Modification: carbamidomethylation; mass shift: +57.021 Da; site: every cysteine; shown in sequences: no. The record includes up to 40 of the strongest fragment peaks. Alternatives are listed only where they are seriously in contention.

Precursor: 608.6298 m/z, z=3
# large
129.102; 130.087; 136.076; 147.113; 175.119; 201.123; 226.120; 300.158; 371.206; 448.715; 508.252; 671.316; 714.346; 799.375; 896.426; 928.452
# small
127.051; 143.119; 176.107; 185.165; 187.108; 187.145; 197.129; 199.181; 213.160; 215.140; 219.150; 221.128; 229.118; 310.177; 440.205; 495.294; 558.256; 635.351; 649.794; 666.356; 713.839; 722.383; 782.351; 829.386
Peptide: VDRPPTFDPQYGFER
Estimated probability: 99%
PTMs: none
Chemical formula: C83H118N22O25
Calculated monoisotopic mass: 1822.8638 Da
Explained intensity: 53%
Bond coverage: 8 of 14
From protein: NADH dehydrogenase [ubiquinone] 1 beta subcomplex subunit 7 (ndub-7, P90789)
Species: Caenorhabditis elegans
Order not shown by the fragments: V1-R3, P4-T6, F7-D8, F13-E14
Assignments: 175.119 -> y1 +R, 226.120 -> y3++ +FE, 508.252 -> y4 +G, 671.316 -> y5 +Y, 799.375 -> y6 +Q, 896.426 -> y7 +P, 448.715 -> y7++, 371.206 -> b3 +VDR, 666.356 -> b6 +PPT, 928.452 -> b8 +FD, 782.351 -> y6-NH3, 440.205 -> y7-NH3++, 187.108 -> a2, 558.256 -> int. PPTFD, 136.076 -> imm Y

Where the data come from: Organisms in this study: Caenorhabditis elegans and Homo sapiens. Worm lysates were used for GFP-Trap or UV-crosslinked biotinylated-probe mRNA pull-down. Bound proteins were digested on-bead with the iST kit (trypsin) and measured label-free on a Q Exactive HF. Peptides were produced with trypsin as the protease. How were the spectra acquired? On Q Exactive HF, using HCD.